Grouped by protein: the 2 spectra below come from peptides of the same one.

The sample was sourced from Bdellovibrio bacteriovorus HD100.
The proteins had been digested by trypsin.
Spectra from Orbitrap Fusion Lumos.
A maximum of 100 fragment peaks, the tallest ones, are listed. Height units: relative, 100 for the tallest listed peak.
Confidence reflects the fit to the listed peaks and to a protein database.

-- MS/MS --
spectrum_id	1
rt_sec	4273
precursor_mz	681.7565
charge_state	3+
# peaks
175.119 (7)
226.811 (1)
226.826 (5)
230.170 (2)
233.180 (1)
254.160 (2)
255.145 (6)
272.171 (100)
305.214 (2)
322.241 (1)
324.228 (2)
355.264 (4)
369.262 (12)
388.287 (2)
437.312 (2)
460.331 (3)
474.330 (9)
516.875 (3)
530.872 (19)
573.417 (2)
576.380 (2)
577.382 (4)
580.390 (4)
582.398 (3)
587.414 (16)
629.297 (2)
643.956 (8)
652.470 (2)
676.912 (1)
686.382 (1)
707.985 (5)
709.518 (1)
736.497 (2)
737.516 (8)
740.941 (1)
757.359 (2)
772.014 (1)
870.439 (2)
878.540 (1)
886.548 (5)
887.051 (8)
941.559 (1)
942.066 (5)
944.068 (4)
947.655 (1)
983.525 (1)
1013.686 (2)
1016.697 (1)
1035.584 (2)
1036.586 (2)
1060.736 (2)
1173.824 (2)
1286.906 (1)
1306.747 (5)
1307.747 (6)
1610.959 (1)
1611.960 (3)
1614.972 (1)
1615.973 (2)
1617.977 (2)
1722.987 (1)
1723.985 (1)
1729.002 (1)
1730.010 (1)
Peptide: [TMTpro]-K[TMTpro]PLLILQGANDPR
Match probability: 0.99
Close rivals: nothing close
Assignments: y1 175.119, y2-H2O 254.160, y2-NH3 255.145, y2 272.171, tag ion 305.214, int. PLL 324.228, b1^2 369.262, int. PLLI 437.312, b3^2 474.330, b4^2 530.872, b5^2 587.414, y6 629.297, b6^2 643.956, b7^2 707.985, a1 709.518, b8^2 736.497, b1 737.516, y7 757.359, b9^2 772.014, y8 870.439, b11^2 886.548, b11^2 13C 887.051, b3 947.655, y9 983.525, b4 1060.736, b5 1173.824, b6 1286.906, y12 1306.747, y12 13C 1307.747

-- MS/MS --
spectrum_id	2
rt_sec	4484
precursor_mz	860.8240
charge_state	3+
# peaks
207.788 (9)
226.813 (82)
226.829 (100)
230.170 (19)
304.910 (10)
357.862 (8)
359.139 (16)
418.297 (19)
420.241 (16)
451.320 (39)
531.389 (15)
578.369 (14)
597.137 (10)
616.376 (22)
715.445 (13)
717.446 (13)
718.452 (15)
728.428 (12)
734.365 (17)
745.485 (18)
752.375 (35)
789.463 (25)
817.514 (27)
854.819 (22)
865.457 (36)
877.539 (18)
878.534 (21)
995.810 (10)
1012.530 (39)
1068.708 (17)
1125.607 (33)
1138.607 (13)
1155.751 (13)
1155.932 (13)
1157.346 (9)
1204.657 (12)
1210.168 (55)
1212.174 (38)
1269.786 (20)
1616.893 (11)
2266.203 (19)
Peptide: [TMTpro]-DGSSTIFLWNSANK[TMTpro]K[TMTpro]
Match probability: 0.99
Close rivals: nothing close
Assignments: b1 420.241, y1 451.320, y5^2 578.369, y7^2 728.428, b5-H2O 734.365, b5 752.375, parent-H2O^3 854.819, b6 865.457, b7 1012.530, y4 1068.708, b8 1125.607, y5 1155.751, y6 1269.786

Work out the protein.
Dipeptidyl anminopeptidase (Bd2519, Q6MK90).

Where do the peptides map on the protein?
DGSSTIFLWNSANKK (205-219), KPLLILQGANDPR (571-583).

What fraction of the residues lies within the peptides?
28 of 659 amino acid residues (4%).